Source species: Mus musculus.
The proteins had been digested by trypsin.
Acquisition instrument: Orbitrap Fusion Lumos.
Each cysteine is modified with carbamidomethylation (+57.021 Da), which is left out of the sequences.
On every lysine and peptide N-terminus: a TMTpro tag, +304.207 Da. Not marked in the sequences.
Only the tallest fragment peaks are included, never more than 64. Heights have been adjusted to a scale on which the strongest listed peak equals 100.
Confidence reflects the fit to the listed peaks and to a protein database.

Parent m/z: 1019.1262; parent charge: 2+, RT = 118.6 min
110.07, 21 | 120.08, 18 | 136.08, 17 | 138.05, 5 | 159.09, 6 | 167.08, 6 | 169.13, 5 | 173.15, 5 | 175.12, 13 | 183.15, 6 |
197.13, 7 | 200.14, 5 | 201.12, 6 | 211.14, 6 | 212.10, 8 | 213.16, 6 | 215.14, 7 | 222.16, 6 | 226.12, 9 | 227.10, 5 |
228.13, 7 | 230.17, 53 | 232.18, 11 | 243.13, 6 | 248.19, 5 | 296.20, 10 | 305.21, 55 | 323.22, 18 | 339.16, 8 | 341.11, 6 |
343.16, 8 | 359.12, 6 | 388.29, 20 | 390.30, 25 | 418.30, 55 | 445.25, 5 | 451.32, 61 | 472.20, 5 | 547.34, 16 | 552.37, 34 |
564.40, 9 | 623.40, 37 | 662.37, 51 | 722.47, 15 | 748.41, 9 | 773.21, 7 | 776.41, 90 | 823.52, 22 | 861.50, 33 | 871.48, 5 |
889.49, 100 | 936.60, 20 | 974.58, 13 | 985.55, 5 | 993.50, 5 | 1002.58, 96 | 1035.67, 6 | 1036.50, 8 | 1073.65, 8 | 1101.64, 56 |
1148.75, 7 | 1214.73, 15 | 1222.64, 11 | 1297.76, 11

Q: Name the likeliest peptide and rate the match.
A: LEDNLLVLTVATK [near certain]

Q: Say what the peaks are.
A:
197.13 int LT-H2O
200.14 int NL-CO
201.12 int TV
213.16 int LV
215.14 int LT
228.13 int NL
305.21 whole tag
341.11 int EDN-H2O
343.16 int DNL
359.12 int EDN
390.30 a1
418.30 b1
451.32 y1
472.20 int EDNL
547.34 b2
552.37 y2
623.40 y3
662.37 b3
722.47 y4
748.41 a4
776.41 b4
823.52 y5
861.50 a5
871.48 b5-H2O
889.49 b5
936.60 y6
974.58 a6
985.55 b6-NH3
1002.58 b6
1035.67 y7
1073.65 a7
1101.64 b7
1148.75 y8
1214.73 b8
1297.76 b9-H2O